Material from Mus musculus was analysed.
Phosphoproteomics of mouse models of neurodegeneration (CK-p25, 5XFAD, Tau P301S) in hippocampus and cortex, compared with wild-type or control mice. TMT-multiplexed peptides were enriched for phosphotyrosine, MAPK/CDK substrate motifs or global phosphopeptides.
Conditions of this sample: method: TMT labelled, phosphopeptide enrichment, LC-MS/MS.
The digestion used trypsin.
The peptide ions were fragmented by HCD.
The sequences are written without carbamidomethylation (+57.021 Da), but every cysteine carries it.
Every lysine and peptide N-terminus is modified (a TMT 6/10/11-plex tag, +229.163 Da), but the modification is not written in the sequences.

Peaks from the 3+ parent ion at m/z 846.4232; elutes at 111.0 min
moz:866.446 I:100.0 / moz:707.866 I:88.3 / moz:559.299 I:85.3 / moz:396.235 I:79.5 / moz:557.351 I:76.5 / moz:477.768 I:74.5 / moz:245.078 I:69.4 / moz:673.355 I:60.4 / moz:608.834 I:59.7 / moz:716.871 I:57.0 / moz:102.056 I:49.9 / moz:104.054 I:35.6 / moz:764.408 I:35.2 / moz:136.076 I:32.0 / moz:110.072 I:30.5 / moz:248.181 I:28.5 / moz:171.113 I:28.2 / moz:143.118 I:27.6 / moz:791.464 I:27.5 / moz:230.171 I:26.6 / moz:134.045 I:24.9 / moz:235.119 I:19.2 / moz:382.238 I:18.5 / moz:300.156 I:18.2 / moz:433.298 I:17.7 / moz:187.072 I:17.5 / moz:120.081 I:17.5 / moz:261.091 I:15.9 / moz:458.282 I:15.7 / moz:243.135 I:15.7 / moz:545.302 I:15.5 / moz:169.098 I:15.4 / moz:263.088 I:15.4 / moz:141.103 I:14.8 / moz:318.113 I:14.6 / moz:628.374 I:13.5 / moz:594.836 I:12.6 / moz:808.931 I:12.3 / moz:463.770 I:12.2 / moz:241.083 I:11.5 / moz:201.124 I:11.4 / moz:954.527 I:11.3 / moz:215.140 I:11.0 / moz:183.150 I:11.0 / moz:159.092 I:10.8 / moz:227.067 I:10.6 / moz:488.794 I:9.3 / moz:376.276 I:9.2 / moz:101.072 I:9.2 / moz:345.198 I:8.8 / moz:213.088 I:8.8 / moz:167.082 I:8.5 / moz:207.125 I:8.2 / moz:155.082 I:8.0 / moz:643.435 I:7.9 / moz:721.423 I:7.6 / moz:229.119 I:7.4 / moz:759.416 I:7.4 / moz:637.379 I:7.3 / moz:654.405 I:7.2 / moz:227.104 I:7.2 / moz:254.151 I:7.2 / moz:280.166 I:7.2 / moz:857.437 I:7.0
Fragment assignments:
102.056	imm E
104.054	imm M
110.072	imm H
134.045	y1
136.076	imm Y
143.118	int GL-CO
171.113	int GL
187.072	int AD
201.124	int SI
207.125	int PH-CO
215.140	int LE-CO
229.119	int VE
230.171	intact tag
235.119	int PH
243.135	int LE
245.078	y2-H2O
261.091	int ME
263.088	y2
300.156	int IAD
318.113	int MEG
345.198	b1
396.235	b5^2+
458.282	b2
477.768	b6^2+
557.351	b3
559.299	b7^2+
608.834	b8^2+
654.405	b4
673.355	b9^2+
707.866	b10-H2O^2+
716.871	b10^2+
764.408	b11-H2O^2+
791.464	b5
808.931	b12^2+
857.437	b13-H2O^2+
866.446	b13^2+
954.527	b6
Best hit: DLVPHYYVESIADLMEGLED, 0.99
PTMs: only the fixed ones | Intensity explained: 80% | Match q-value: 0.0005